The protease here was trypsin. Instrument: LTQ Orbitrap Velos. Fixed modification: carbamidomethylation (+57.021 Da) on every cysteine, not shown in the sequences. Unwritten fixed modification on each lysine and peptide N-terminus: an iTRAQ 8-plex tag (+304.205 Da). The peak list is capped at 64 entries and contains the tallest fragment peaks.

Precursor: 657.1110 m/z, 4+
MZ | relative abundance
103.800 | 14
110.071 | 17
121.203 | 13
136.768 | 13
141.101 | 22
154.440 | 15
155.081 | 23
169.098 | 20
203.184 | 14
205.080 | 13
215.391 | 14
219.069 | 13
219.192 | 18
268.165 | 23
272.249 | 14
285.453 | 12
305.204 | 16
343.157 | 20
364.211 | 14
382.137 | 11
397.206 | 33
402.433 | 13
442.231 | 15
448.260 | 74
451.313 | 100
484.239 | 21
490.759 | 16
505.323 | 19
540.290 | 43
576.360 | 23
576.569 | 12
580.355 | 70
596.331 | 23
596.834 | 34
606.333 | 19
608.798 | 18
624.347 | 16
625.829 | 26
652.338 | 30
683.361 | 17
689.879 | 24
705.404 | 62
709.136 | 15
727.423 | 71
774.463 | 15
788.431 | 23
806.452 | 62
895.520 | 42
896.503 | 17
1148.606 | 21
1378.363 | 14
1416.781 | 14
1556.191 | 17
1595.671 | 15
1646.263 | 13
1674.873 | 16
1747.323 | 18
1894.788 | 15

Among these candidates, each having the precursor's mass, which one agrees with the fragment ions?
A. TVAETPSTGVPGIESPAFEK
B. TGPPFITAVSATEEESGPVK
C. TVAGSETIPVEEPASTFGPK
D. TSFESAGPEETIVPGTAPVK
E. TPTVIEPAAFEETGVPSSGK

Choice A (TVAETPSTGVPGIESPAFEK). b and y ions matched to peaks: 12 for A, 1 for B, 3 for C, 1 for D and 1 for E.

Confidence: confident, 99%
Matched peaks: y1 = 451.31, y5^2+ = 448.26, y3 = 727.42, y2 = 580.36, b4 = 705.40, b5 = 806.45, y5 = 895.52, internal-PGIE = 397.21, y10^2+ = 689.88, b5-H2O = 788.43, internal-PG = 155.08, internal-PGI = 268.17, b3 = 576.36, internal-PGIES = 484.24, b9 = 1148.61, internal-PSTG = 343.16, b2 = 505.32, y3^2+ = 364.21